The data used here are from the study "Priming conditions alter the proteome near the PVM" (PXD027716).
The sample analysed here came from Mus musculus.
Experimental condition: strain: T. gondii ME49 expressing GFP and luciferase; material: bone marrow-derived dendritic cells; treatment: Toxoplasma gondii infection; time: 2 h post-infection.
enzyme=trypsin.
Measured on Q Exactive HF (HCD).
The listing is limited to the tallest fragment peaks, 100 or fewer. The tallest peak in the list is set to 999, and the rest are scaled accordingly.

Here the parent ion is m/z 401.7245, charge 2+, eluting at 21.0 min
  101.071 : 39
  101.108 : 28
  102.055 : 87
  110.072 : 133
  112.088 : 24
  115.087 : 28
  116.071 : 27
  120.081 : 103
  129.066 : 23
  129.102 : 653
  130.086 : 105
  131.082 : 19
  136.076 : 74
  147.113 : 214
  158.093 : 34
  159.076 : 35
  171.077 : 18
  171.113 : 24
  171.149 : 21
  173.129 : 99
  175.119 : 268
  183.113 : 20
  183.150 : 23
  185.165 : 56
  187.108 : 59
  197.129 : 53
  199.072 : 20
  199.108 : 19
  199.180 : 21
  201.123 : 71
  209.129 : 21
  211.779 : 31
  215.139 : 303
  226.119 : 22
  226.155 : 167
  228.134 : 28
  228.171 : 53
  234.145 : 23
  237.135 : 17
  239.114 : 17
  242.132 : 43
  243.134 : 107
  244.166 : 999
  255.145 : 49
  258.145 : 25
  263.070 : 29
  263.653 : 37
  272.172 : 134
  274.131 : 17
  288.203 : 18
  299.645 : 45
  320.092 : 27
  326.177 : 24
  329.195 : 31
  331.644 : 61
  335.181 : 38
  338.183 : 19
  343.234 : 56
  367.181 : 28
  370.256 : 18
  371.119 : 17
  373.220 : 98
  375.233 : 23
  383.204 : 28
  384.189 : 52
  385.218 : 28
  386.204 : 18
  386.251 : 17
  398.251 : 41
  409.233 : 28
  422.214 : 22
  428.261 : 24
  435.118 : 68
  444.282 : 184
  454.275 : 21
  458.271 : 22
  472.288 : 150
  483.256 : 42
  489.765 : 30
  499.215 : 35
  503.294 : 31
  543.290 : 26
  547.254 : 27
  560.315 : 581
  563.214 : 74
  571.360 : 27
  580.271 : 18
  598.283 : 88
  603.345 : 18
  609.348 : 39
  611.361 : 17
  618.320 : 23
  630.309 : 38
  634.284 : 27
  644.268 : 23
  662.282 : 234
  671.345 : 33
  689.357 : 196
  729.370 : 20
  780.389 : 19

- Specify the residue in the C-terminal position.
  Arginine (R).

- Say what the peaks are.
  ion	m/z
y(1) +R	175.12
y(2) +L	288.20
y(3) +S	375.23
y(5) +GA	503.29
y(6) +G	560.32
y(7) +E	689.36
b(2) +LE	243.13
y(1)-NH3	158.09
y(4)-H2O	428.26
y(6)-NH3	543.29
y(7)-H2O	671.35
a(2)	215.14
imm. E	102.06
imm. R-NH3	112.09

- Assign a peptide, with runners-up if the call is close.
  LEGGASLR [secure]
Further peaks fit a co-eluting peptide: VKGDM(ox)DVTVPK, charge 3, m/z 402.21; its peaks: y(1) 147.11, b(2) 228.17, y(2) 244.17, y(3) 343.23, y(4) 444.28, b(5) 547.25, b(6) 662.28